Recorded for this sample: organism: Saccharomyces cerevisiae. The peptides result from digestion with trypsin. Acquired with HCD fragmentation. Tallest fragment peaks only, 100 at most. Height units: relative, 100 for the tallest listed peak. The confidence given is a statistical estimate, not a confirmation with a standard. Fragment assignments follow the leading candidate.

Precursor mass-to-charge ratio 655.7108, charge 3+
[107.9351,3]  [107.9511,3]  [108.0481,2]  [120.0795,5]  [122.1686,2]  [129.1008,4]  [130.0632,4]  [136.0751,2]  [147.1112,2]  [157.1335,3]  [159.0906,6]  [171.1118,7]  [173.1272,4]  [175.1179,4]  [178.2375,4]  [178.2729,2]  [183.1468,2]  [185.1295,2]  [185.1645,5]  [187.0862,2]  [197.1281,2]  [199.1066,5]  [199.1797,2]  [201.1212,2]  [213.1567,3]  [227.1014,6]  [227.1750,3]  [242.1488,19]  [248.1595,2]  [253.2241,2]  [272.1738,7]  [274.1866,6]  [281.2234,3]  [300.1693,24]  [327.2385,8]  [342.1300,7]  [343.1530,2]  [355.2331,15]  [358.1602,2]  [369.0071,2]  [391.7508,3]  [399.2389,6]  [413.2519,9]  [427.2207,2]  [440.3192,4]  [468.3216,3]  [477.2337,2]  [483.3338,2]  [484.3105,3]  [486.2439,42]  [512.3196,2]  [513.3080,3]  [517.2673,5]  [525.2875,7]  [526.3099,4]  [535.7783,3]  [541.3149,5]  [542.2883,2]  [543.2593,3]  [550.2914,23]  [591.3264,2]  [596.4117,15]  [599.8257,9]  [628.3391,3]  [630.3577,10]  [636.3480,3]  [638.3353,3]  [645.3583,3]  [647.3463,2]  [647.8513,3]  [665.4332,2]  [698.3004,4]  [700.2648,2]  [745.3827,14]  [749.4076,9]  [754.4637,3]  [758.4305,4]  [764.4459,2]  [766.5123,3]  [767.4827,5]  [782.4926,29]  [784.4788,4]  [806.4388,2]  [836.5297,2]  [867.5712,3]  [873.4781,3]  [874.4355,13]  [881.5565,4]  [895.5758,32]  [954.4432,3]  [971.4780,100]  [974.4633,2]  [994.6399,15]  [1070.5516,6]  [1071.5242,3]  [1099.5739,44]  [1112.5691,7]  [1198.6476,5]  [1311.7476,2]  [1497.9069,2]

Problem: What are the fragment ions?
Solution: 175.12 -> y1; 274.19 -> y2; 517.27 -> y4; 630.36 -> y5; 745.38 -> y6; 874.44 -> y7; 971.48 -> y8; 486.24 -> y8 2+; 1070.55 -> y9; 535.78 -> y9 2+; 483.33 -> b5; 596.41 -> b6; 782.49 -> b7; 391.75 -> b7 2+; 895.58 -> b8; 994.64 -> b9; 954.44 -> y8-NH3; 477.23 -> y8-H2O 2+; 157.13 -> AL-CO internal; 171.11 -> LG internal; 185.13 -> AL internal; 197.13 -> VP internal; 199.11 -> PE-CO internal; 199.18 -> LI-CO internal; 227.10 -> PE internal; 227.18 -> LI internal; 242.15 -> LGA internal; 272.17 -> IW-CO internal; 300.17 -> IW internal; 342.13 -> PED internal; 355.23 -> LGAL internal; 358.16 -> EDI internal; 399.24 -> WLV internal; 413.25 -> LIW internal; 512.32 -> IWLV internal; 698.30 -> PEDINE internal; 159.09 -> W immonium

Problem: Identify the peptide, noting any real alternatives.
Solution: KLGALIWLVPEDINEVR
ID confidence: near certain, 99%

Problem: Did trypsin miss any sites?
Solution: 1, located after K1.

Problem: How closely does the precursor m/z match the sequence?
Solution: By calculation the m/z is 655.7104, which means an error of +0.5 ppm.